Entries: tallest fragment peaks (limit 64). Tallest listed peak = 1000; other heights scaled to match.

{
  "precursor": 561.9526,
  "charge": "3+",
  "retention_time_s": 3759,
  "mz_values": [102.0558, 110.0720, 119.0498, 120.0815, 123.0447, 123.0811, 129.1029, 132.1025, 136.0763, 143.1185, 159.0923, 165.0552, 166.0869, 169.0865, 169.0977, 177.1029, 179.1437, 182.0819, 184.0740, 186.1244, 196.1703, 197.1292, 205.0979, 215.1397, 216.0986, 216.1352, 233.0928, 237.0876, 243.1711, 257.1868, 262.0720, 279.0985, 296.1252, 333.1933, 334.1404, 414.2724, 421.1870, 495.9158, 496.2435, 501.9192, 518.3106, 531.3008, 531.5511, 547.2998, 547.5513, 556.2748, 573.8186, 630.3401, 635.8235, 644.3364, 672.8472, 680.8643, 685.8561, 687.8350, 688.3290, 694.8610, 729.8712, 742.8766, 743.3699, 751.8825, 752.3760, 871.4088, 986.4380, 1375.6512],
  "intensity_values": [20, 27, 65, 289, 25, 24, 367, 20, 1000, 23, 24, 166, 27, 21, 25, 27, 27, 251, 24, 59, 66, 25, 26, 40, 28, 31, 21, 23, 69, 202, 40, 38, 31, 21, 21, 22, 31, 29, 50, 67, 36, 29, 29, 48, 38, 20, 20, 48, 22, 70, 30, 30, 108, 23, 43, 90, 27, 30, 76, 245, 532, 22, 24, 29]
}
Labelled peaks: 182.0819 y1 | 296.1252 y2 | 186.1244 b2 | 333.1933 b3 | 518.3106 b5 | 644.3364 b11(2+) | 694.8610 b12(2+) | 751.8825 b13(2+) | 279.0985 y2-NH3 | 169.0977 b2-NH3 | 635.8235 b11-NH3(2+) | 685.8561 b12-H2O(2+) | 742.8766 b13-H2O(2+) | 743.3699 b13-NH3(2+) | 556.2748 parent-NH3(3+) | 177.1029 GF-CO internal | 205.0979 GF internal | 216.0986 TN internal | 120.0815 imm(F) | 136.0763 imm(Y)
Rank 1: KGFGKDGFRFFTNY
Estimated confidence: highly likely
PTMs: none
Elemental formula: C81H110N20O20
Monoisotopic mass: 1682.8205 Da
Precursor mass error: +9.2 ppm
Intensity explained: 49%
Bonds covered: 6 of 13
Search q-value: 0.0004
Protein match: Pyridoxine-5'-phosphate oxidase (Pnpo, Q91XF0)
Species: Mus musculus
Observed mass: 1682.836 Da

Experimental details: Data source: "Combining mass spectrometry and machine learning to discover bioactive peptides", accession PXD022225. The sample material stems from Mus musculus. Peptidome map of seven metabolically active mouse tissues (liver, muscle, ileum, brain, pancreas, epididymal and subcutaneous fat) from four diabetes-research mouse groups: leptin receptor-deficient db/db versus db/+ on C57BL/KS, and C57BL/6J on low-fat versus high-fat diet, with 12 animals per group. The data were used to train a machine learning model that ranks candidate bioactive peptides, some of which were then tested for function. Conditions of this sample: material: brain; strain: C57BL/KS; genotype: Lepr db/+; health: lean control; time: age 15 weeks. The analysis was done without digesting the sample with a protease. Frag. method: HCD.